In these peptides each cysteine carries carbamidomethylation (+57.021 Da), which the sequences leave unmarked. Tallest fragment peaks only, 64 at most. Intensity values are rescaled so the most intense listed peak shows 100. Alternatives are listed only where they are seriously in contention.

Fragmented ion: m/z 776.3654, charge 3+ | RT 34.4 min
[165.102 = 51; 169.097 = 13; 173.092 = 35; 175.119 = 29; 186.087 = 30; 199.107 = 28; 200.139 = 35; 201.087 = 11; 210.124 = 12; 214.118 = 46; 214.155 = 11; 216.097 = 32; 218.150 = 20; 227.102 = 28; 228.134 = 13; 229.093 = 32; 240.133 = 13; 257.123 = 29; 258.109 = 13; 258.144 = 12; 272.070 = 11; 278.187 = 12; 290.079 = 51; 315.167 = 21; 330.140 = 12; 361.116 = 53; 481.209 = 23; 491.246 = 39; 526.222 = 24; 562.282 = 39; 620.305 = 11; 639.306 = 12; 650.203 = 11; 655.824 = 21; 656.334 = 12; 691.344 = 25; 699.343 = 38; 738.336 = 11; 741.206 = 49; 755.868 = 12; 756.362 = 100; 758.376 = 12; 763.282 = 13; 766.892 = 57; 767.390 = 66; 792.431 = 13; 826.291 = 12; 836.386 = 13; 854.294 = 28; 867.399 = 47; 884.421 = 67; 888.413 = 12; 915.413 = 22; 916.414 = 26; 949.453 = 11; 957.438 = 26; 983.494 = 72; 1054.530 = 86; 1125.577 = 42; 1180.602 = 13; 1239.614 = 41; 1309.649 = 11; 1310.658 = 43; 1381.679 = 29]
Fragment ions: 491.246 (y4), 562.282 (y5 +A), 699.343 (y6 +H), 756.362 (y7 +G), 884.421 (y8 +Q), 983.494 (y9 +V), 1054.530 (y10 +A), 1125.577 (y11 +A), 1239.614 (y12 +N), 620.305 (y12++), 1310.658 (y13 +A), 655.824 (y13++), 1381.679 (y14 +A), 691.344 (y14++), 755.868 (y15++ +E), 949.453 (y18++ +NLC), 214.118 (b3 +AAA), 315.167 (b4 +T), 656.334 (b7 +NNL), 258.144 (y2-H2O), 867.399 (y8-NH3), 526.222 (b6-NH3), 639.306 (b7-NH3), 173.092 (int. AT), 186.087 (int. AN), 200.139 (int. NL-CO), 201.087 (int. EA), 216.097 (int. TN), 228.134 (int. NL), 229.093 (int. NN), 257.123 (int. AAN), 258.109 (int. QE), 272.070 (int. CE-H2O), 290.079 (int. CE), 330.140 (int. TNN), 361.116 (int. CEA)
Candidate: AAATNNLCEAANAAVQGHASQEK picked at isotope +1, probable, 90%
Formula: C93H152N32O36S | Calculated mass: 2325.0768 Da | Matched intensity: 66% | Bonds covered: 16 of 22 | Order not fixed by the main ion series: N6-L7, S20-K23

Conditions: The biological source of the sample is Homo sapiens. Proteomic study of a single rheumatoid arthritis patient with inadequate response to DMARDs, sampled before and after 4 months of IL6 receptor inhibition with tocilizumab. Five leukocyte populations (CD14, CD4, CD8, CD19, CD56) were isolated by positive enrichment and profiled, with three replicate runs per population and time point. Experimental condition: clinical group: rheumatoid arthritis; material: CD8+ T cells; treatment: tocilizumab; time: 4 months; method: LC-MS/MS Q Exactive. The fragments were produced by HCD.